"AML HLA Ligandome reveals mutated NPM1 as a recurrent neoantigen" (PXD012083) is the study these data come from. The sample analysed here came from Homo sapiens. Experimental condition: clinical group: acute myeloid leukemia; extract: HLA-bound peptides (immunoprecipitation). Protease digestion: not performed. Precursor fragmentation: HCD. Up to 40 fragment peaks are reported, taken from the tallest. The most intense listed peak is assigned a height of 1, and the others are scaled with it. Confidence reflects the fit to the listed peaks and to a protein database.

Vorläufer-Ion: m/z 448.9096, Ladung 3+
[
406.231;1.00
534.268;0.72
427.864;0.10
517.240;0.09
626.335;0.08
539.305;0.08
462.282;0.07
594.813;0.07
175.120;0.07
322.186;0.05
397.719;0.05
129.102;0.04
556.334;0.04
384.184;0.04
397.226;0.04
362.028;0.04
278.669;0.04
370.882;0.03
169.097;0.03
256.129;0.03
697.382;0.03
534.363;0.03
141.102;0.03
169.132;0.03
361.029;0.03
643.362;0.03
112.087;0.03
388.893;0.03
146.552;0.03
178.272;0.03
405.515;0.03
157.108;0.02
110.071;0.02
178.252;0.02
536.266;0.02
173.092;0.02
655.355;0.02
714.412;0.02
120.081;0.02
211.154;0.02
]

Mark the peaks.
112.087 (imm. R-NH3), 120.081 (b2-NH3++), 141.102 (int PA-CO), 157.108 (y1-H2O+), 169.097 (int PA), 175.120 (y1+), 256.129 (int PAS), 278.669 (y4++), 322.186 (y5++), 397.226 (y7-H2O++), 397.719 (y7-NH3++), 406.231 (y7++), 517.240 (b4-NH3+), 534.268 (b4+), 536.266 (y9-H2O++), 539.305 (y4-NH3+), 556.334 (y4+), 594.813 (y10++), 626.335 (y5-NH3+), 643.362 (y5+), 697.382 (y6-NH3+), 714.412 (y6+)

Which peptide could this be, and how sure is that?
1. RVYDPASPQRR, probability 99%

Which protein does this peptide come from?
WD repeat-containing protein 74 (WDR74, Q6RFH5), residues 208 to 218.

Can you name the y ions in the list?
y1, y4, y5, y6, y7 and y10.

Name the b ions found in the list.
b4.